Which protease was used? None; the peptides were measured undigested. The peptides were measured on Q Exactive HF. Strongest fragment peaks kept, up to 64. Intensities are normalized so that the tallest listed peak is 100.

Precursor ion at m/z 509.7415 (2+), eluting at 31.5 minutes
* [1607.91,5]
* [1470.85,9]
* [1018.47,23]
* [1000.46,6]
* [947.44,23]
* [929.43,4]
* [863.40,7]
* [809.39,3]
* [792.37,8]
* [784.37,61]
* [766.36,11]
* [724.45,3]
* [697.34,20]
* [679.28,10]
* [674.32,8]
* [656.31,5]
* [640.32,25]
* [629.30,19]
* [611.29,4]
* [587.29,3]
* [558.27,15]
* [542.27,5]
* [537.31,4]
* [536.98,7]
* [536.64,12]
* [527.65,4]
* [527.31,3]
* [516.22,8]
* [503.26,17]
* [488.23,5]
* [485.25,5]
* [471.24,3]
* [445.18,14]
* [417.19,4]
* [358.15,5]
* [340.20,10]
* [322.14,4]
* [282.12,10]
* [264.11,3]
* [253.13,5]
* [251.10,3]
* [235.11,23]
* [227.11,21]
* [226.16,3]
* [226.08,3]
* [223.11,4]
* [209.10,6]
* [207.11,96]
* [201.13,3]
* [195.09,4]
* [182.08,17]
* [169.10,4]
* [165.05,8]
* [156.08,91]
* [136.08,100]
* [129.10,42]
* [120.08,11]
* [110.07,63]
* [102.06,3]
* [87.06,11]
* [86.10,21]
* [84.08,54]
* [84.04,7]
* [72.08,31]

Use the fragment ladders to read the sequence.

With m/z 509.7415 and charge 2+, the precursor has a neutral mass of 1017.468 Da.

From the C-terminus, the y series, with water plus one proton (19.018) as its origin:
y1 156.08: +137.06 = H
y2 227.11: +71.03 = A
y3 340.20: +113.09 = L/I
y4 503.26: +163.06 = Y
y5 640.32: +137.06 = H
y6 697.34: +57.02 = G
y7 784.37: +87.03 = S
y8 947.44: +163.07 = Y
Remaining mass between the last y ion and MH+: 71.04 = A

Starting from a proton (1.007), the b series reads from the N-terminus:
b2 235.11: +234.10 = tentatively A + Y, or F + S, or H + P, order unknown
b3 322.14: +87.03 = S
b5 516.22: +194.08 = tentatively G + H, order unknown
b6 679.28: +163.06 = Y
b7 792.37: +113.09 = L/I
b8 863.40: +71.03 = A
Gap between the last b ion and the whole peptide (MH+, less water): 137.07 = H

Peptide: AYSGHYIAH | calculated mass: 1017.467 Da. The steps do not tell L from I, so the letters chosen there are not shown by the ladders.

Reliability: very strong
Assignments:
156.08 y1 +H
227.11 y2 +A
340.20 y3 +I
503.26 y4 +Y
640.32 y5 +H
697.34 y6 +G
784.37 y7 +S
947.44 y8 +Y
235.11 b2 +AY
322.14 b3 +S
516.22 b5 +GH
679.28 b6 +Y
792.37 b7 +I
863.40 b8 +A
209.10 y2-H2O
485.25 y4-H2O
766.36 y7-H2O
929.43 y8-H2O
207.11 a2
488.23 a5
1018.47 parent
195.09 int GH
223.11 int YS-CO
251.10 int YS
264.11 int SGH-H2O
282.12 int SGH
358.15 int GHY
445.18 int YSGH
471.24 int GHYI
86.10 immonium L/I
110.07 immonium H
136.08 immonium Y